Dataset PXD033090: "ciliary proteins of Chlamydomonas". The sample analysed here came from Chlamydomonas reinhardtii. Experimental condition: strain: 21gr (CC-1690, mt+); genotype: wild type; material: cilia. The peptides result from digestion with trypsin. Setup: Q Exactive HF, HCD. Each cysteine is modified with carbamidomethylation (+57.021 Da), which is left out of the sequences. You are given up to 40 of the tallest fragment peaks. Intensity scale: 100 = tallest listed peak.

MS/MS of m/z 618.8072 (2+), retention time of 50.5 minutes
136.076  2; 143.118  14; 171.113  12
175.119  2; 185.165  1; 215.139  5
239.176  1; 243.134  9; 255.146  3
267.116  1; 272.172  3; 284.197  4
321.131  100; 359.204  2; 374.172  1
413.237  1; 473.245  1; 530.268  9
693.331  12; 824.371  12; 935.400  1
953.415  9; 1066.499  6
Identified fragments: 136.08 (imm. Y), 143.12 (a2), 171.11 (b2), 175.12 (y1), 215.14 (int(LE-CO)), 243.13 (int(LE)), 255.15 (y2-NH3), 272.17 (y2), 284.20 (b3), 359.20 (y3), 374.17 (int(LEM)), 413.24 (b4), 473.25 (y4), 530.27 (y5), 693.33 (y6), 824.37 (y7), 935.40 (y8-H2O), 953.42 (y8), 1066.50 (y9)
Candidates:
#1 AVLEMYGNSPR	confident, 99%
Elemental formula: C53H85N15O17S
Error: +2.4 ppm
Matched intensity: 51%
Bond coverage: 9 of 10
Order not shown by the fragments: A1-V2